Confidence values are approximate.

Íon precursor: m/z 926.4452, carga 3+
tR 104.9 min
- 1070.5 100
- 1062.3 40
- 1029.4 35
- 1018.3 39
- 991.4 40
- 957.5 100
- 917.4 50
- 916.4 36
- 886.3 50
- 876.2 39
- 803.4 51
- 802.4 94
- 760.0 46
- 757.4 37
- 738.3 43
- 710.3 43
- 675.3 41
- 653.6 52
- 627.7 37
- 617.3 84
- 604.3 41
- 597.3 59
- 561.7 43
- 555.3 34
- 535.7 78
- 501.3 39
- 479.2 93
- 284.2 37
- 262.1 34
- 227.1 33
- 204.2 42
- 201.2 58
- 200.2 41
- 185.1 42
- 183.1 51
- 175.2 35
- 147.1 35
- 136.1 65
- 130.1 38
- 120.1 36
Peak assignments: y1 (147.1) | y2 (204.2) | y5 (617.3) | y8 (991.4) | y9 (1062.3) | b2 (201.2) | b7 (757.4) | b8 (886.3) | b9 (957.5) | b9²⁺ (479.2) | b10 (1070.5) | b15²⁺ (802.4) | Imm-Y (136.1)
Match: AEDRDAVEALLAQYGLADC(+57.02)VHYLGQ
Estimated probability: 0.99
Mods: carbamidomethylation on C19
Elemental formula: C120H185N33O41S
Monoisotopic mass: 2776.3126 Da
Share of listed intensity explained: 42%
Bond coverage: 11 of 24
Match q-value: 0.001
Neutral mass: 2776.314 Da
Cleavage: one end was not made by the enzyme
Order taken from the database: A1-E2, D3-V7, L11-G15, D18-V20, H21-L23

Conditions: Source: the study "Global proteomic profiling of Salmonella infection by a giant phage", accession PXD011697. Experimental condition: organism: Salmonella enterica serovar Typhimurium; material: cells; medium: M9CA medium with glucose. Proteolysis: trypsin. Note that the instrument was Orbitrap Fusion Lumos. MS2 resolution: low (0.5 m/z tolerance).